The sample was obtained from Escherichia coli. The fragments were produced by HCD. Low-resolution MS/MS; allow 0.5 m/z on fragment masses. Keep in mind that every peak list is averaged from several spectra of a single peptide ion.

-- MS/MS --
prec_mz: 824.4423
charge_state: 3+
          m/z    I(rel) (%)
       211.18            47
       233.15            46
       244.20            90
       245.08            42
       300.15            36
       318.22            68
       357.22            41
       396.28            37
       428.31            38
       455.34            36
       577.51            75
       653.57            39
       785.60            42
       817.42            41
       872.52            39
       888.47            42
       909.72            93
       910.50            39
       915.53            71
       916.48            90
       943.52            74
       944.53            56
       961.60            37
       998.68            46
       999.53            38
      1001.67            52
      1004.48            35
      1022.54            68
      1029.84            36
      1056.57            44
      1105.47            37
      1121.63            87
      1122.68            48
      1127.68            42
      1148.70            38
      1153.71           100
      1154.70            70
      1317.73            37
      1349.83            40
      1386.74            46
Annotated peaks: y6 (785.60), y7 (872.52), y8 (943.52), y9 (1056.57), y10 (1153.71), y10++ (577.51), y12 (1349.83), y15++ (817.42), a3 (318.22), y8 isotope (944.53), y10 isotope (1154.70)
Rank 1: EN(+0.98)TQEVHAIVPVPIASYL(+6.02)LNEK
How sure: good, 90%
Not ruled out: none in contention
Monoisotopic mass: 2470.3051 Da; Bonds covered: 7 of 21; Source protein: Ribonuclease E (rne, P21513); Position in protein: 434-455; Organism: Escherichia coli; Order taken from the database: E1-H7, A8-V10, P11-V12, Y17-K22